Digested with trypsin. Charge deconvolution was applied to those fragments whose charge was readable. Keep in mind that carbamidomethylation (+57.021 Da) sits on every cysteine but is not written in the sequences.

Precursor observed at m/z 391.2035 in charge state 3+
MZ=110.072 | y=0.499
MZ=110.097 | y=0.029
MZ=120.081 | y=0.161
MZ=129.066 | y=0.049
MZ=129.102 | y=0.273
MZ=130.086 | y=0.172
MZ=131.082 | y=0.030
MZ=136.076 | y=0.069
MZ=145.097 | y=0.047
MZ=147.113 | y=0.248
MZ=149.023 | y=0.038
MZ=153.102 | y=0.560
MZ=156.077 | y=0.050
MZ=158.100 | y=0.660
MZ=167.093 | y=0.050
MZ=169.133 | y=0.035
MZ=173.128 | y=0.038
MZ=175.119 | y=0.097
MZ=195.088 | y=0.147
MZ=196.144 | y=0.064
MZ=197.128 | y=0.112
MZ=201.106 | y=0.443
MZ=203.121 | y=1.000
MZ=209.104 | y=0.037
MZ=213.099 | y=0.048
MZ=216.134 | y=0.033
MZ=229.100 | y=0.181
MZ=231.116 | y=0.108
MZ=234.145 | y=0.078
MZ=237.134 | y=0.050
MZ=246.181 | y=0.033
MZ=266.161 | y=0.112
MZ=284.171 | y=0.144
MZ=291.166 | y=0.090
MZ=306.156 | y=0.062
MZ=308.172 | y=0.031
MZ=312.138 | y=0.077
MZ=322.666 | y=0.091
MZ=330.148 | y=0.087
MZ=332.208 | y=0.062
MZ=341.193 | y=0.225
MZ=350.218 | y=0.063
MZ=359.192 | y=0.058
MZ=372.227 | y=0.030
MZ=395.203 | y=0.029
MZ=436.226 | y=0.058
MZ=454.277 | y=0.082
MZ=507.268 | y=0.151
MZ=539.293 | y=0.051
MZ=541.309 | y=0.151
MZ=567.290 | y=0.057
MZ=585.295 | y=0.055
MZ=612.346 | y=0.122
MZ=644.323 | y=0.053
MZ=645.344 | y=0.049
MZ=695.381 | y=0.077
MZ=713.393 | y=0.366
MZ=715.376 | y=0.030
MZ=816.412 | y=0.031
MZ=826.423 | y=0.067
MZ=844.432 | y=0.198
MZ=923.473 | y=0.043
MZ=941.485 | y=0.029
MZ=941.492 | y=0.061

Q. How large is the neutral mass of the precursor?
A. Neutral mass: 1170.589 Da; formula: (m/z − 1.00728) × 3.

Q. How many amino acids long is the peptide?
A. Its length is 11 residues.

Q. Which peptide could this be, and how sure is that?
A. MVPMTASLGHK (confidence 0.99)

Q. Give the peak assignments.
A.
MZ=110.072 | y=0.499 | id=imm. H
MZ=110.097 | y=0.029 | id=unassigned
MZ=120.081 | y=0.161 | id=unassigned
MZ=129.066 | y=0.049 | id=unassigned
MZ=129.102 | y=0.273 | id=y1-H2O
MZ=130.086 | y=0.172 | id=y1-NH3
MZ=131.082 | y=0.030 | id=unassigned
MZ=136.076 | y=0.069 | id=unassigned
MZ=145.097 | y=0.047 | id=unassigned
MZ=147.113 | y=0.248 | id=y1
MZ=149.023 | y=0.038 | id=unassigned
MZ=153.102 | y=0.560 | id=unassigned
MZ=156.077 | y=0.050 | id=unassigned
MZ=158.100 | y=0.660 | id=unassigned
MZ=167.093 | y=0.050 | id=int. GH-CO
MZ=169.133 | y=0.035 | id=int. VP-CO
MZ=173.128 | y=0.038 | id=unassigned
MZ=175.119 | y=0.097 | id=unassigned
MZ=195.088 | y=0.147 | id=int. GH
MZ=196.144 | y=0.064 | id=unassigned
MZ=197.128 | y=0.112 | id=int. VP
MZ=201.106 | y=0.443 | id=int. PM-CO
MZ=203.121 | y=1.000 | id=a2
MZ=209.104 | y=0.037 | id=unassigned
MZ=213.099 | y=0.048 | id=unassigned
MZ=216.134 | y=0.033 | id=unassigned
MZ=229.100 | y=0.181 | id=int. PM
MZ=231.116 | y=0.108 | id=b2
MZ=234.145 | y=0.078 | id=unassigned
MZ=237.134 | y=0.050 | id=unassigned
MZ=246.181 | y=0.033 | id=unassigned
MZ=266.161 | y=0.112 | id=y2-H2O
MZ=284.171 | y=0.144 | id=y2
MZ=291.166 | y=0.090 | id=unassigned
MZ=306.156 | y=0.062 | id=unassigned
MZ=308.172 | y=0.031 | id=int. LGH
MZ=312.138 | y=0.077 | id=int. PMT-H2O
MZ=322.666 | y=0.091 | id=unassigned
MZ=330.148 | y=0.087 | id=int. PMT
MZ=332.208 | y=0.062 | id=unassigned
MZ=341.193 | y=0.225 | id=y3
MZ=350.218 | y=0.063 | id=unassigned
MZ=359.192 | y=0.058 | id=unassigned
MZ=372.227 | y=0.030 | id=unassigned
MZ=395.203 | y=0.029 | id=int. SLGH
MZ=436.226 | y=0.058 | id=unassigned
MZ=454.277 | y=0.082 | id=y4
MZ=507.268 | y=0.151 | id=unassigned
MZ=539.293 | y=0.051 | id=unassigned
MZ=541.309 | y=0.151 | id=y5
MZ=567.290 | y=0.057 | id=unassigned
MZ=585.295 | y=0.055 | id=unassigned
MZ=612.346 | y=0.122 | id=y6
MZ=644.323 | y=0.053 | id=unassigned
MZ=645.344 | y=0.049 | id=unassigned
MZ=695.381 | y=0.077 | id=y7-H2O
MZ=713.393 | y=0.366 | id=y7
MZ=715.376 | y=0.030 | id=unassigned
MZ=816.412 | y=0.031 | id=unassigned
MZ=826.423 | y=0.067 | id=y8-H2O
MZ=844.432 | y=0.198 | id=y8
MZ=923.473 | y=0.043 | id=y9-H2O
MZ=941.485 | y=0.029 | id=y9
MZ=941.492 | y=0.061 | id=unassigned